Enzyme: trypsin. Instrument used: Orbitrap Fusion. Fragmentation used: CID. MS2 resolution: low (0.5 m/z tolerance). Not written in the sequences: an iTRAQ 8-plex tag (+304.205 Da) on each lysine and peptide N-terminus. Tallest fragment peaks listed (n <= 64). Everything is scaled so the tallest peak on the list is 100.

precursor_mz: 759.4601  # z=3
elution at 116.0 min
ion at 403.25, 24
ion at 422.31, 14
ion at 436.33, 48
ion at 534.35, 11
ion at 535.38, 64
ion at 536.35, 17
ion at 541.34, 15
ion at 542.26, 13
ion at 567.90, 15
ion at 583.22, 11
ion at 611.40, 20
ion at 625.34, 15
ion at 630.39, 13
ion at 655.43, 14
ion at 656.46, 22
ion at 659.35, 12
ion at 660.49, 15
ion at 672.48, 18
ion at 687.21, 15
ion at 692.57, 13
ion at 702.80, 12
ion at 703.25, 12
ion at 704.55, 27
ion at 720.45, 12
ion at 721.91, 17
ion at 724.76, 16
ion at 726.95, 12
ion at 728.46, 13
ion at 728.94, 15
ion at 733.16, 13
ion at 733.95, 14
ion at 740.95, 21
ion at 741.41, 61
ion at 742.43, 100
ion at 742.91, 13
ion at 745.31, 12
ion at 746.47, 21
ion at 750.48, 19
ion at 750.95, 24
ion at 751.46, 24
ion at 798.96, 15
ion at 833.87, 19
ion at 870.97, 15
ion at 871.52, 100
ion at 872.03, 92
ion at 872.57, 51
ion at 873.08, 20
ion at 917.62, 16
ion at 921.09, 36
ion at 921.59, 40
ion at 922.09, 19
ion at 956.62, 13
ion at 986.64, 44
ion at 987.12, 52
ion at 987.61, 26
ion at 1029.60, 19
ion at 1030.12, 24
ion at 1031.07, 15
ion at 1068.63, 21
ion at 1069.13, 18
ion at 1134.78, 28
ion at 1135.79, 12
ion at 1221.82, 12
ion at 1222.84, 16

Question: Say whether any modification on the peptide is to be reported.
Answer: Nope.

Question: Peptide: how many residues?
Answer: 15 residues in total.

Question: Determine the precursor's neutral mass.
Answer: Subtract 1.00728 from the m/z and multiply the result by 3: 2275.358 Da.

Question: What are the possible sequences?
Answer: MVPPVQVSPLIKFGR
ID confidence: 0.98
Competing matches: nothing close

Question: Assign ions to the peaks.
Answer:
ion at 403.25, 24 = n/a
ion at 422.31, 14 = n/a
ion at 436.33, 48 = b1
ion at 534.35, 11 = n/a
ion at 535.38, 64 = b2
ion at 536.35, 17 = b2 M+1
ion at 541.34, 15 = n/a
ion at 542.26, 13 = n/a
ion at 567.90, 15 = y7^2
ion at 583.22, 11 = n/a
ion at 611.40, 20 = y8^2 or b9-H2O^2
ion at 625.34, 15 = n/a
ion at 630.39, 13 = n/a
ion at 655.43, 14 = n/a
ion at 656.46, 22 = n/a
ion at 659.35, 12 = n/a
ion at 660.49, 15 = n/a
ion at 672.48, 18 = n/a
ion at 687.21, 15 = n/a
ion at 692.57, 13 = n/a
ion at 702.80, 12 = n/a
ion at 703.25, 12 = n/a
ion at 704.55, 27 = n/a
ion at 720.45, 12 = n/a
ion at 721.91, 17 = n/a
ion at 724.76, 16 = n/a
ion at 726.95, 12 = n/a
ion at 728.46, 13 = n/a
ion at 728.94, 15 = n/a
ion at 733.16, 13 = n/a
ion at 733.95, 14 = n/a
ion at 740.95, 21 = n/a
ion at 741.41, 61 = n/a
ion at 742.43, 100 = n/a
ion at 742.91, 13 = n/a
ion at 745.31, 12 = n/a
ion at 746.47, 21 = n/a
ion at 750.48, 19 = n/a
ion at 750.95, 24 = n/a
ion at 751.46, 24 = n/a
ion at 798.96, 15 = n/a
ion at 833.87, 19 = n/a
ion at 870.97, 15 = n/a
ion at 871.52, 100 = y13^2
ion at 872.03, 92 = n/a
ion at 872.57, 51 = n/a
ion at 873.08, 20 = n/a
ion at 917.62, 16 = n/a
ion at 921.09, 36 = y14^2
ion at 921.59, 40 = n/a
ion at 922.09, 19 = n/a
ion at 956.62, 13 = b6
ion at 986.64, 44 = n/a
ion at 987.12, 52 = n/a
ion at 987.61, 26 = n/a
ion at 1029.60, 19 = n/a
ion at 1030.12, 24 = n/a
ion at 1031.07, 15 = n/a
ion at 1068.63, 21 = n/a
ion at 1069.13, 18 = n/a
ion at 1134.78, 28 = y7
ion at 1135.79, 12 = y7 M+1
ion at 1221.82, 12 = y8
ion at 1222.84, 16 = n/a

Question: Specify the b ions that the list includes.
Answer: b1, b2 and b6.